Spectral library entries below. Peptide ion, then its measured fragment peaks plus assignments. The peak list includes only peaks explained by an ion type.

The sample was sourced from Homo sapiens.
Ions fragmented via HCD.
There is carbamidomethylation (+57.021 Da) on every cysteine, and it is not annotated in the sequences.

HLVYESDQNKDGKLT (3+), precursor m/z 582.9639
136.076	33	immonium Y
185.165	6	int LV-CO
186.124	7	int GK
213.159	5	int LV
215.141	5	y2-H2O
223.155	83	a2
233.149	17	y2
235.145	8	int VY-CO
251.151	100	b2
263.140	15	int VY
293.114	8	int YE
332.208	40	b3-H2O
350.218	32	b3
418.267	5	y4
443.251	5	y8-H2O++
443.736	7	y8-NH3++
513.283	17	b4
533.290	5	y5
553.280	8	y10++
642.328	25	b5
661.379	5	y6
665.304	7	b11++
693.822	5	b12++
699.331	5	y12++
729.351	6	b6
748.867	8	y13++
749.365	21	b13-NH3++
757.867	14	b13++
775.431	8	y7
805.420	5	y14++
844.382	18	b7
1105.539	7	y10
Confidence: very high

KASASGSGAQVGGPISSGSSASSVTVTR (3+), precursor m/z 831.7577
280.164	8	int PIS-H2O
298.177	11	int PIS
375.232	9	y3
476.283	28	y4
575.348	10	y5
578.291	8	b14++
662.385	15	y6
717.347	9	b9
718.372	25	y15++
746.883	9	y16++
749.415	47	y7
820.456	30	y8
845.410	33	b10
907.482	32	y9
944.481	29	b11
994.524	11	y10
1001.499	16	b12
1051.531	62	y11
1058.524	67	b13
1138.572	51	y12
1207.605	10	y13-H2O
1225.612	100	y13
1268.670	27	b15
1549.788	10	y17
Confidence: very high

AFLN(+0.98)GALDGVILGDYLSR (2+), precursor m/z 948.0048
120.081	100	immonium F
136.076	46	immonium Y
143.118	12	int LG-CO
157.134	11	int AL-CO
171.113	8	int LG
175.119	17	y1
185.129	16	int AL
191.118	43	a2
201.123	15	int LS
213.160	7	int VI
219.113	65	b2
229.119	8	int LN(+0.98)
244.093	16	int N(+0.98)GA
262.151	11	y2
284.198	8	int ILG
286.141	6	int LN(+0.98)G
332.197	7	b3
357.176	16	int LN(+0.98)GA
538.300	22	y4
575.283	9	b6
710.347	45	y6
823.430	47	y7
838.947	17	y16++
936.517	51	y8
1035.585	9	y9
1092.608	52	y10
1207.634	60	y11
1320.721	35	y12
1448.773	10	y14
1563.808	37	y15
1676.883	7	y16
Confidence: very high

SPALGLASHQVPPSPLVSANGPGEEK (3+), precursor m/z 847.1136
147.114	4	y1
157.098	4	a2
183.150	5	int PL-CO
185.093	8	b2
195.114	3	int PP
211.145	7	int PL
256.130	11	b3
258.147	3	y2-H2O
264.135	6	int PPS-H2O
276.157	5	y2
282.146	18	int PPS
310.214	3	int PLV
341.220	3	a4
369.216	4	b4
426.239	3	b5
481.759	9	b10++
492.288	7	int PPSPL
531.293	4	b11++
559.274	6	y5
579.819	3	b12++
591.356	7	int PPSPLV
599.314	8	y12++
616.297	13	y6
691.354	3	y14++
730.341	7	y7
730.877	6	y15-H2O++
731.365	9	y15-NH3++
739.882	100	y15++
801.377	6	y8
806.458	4	a9
816.448	3	b9-H2O
834.451	5	b9
888.410	25	y9
962.510	17	b10
987.481	14	y10
1033.586	6	a11
1043.569	5	b11-H2O
1061.580	69	b11
1100.565	4	y11
1197.619	16	y12
1284.653	5	y13
1342.723	4	b14
1381.708	7	y14
1478.762	11	y15
Confidence: very high

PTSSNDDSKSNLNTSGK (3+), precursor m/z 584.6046
129.103	50	y1-H2O
147.113	4	y1
171.113	53	a2
181.097	9	b2-H2O
186.123	4	y2-H2O
199.108	34	b2
202.083	5	int SN
204.135	20	y2
216.135	5	int SK
268.130	5	b3-H2O
291.167	25	y3
392.215	15	y4
404.144	4	int SSND
432.136	5	int SNDD
474.759	4	y9++
489.232	4	y5-NH3
506.259	23	y5
518.275	38	y10++
575.784	4	y11++
576.286	5	y11++ M+1
578.602	8	precursor-H2O+++
578.934	17	precursor-NH3+++
619.340	13	y6
690.326	5	y13++
717.271	17	b7
724.829	4	y14-H2O++
733.384	14	y7
733.841	24	y14++
768.349	11	y15-H2O++
777.355	100	y15++
818.876	13	y16-H2O++
820.415	59	y8
827.878	92	y16++
1035.541	11	y10
1150.572	5	y11
Confidence: very high